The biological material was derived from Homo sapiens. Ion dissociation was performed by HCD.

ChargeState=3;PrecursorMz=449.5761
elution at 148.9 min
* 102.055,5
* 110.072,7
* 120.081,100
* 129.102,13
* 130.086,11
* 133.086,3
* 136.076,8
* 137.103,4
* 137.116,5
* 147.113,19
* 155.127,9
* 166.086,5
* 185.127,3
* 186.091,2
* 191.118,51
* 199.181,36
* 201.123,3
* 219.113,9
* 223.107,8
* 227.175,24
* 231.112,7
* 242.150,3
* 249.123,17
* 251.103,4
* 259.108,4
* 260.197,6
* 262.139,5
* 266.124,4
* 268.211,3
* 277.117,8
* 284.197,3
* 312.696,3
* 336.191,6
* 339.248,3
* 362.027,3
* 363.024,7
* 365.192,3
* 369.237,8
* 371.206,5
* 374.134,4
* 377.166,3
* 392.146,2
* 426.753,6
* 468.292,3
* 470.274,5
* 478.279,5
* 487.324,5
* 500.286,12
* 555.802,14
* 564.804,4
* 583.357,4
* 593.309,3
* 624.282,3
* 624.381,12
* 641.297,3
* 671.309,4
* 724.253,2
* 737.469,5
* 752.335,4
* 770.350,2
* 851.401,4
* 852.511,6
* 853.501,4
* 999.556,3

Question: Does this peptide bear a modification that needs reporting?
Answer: No, there is none to report.

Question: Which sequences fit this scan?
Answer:
1. AFEFDIHQVIK: 99%

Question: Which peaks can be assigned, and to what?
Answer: y1 = 147.113 | y2 = 260.197 | y4 = 487.324 | y5 = 624.381 | y5++ = 312.696 | y6 = 737.469 | y6++ = 369.237 | y7++ = 426.753 | y8 = 999.556 | y8++ = 500.286 | y9++ = 564.804 | b2 = 219.113 | y1-H2O = 129.102 | y1-NH3 = 130.086 | y9-H2O++ = 555.802 | a2 = 191.118 | internal FE-CO = 249.123 | internal FE-H2O = 259.108 | internal HQ = 266.124 | internal FE = 277.117 | internal HQV = 365.192 | internal EFD-H2O = 374.134 | internal EFD = 392.146 | internal IHQV = 478.279 | Imm-E = 102.055 | Imm-H = 110.072 | Imm-F = 120.081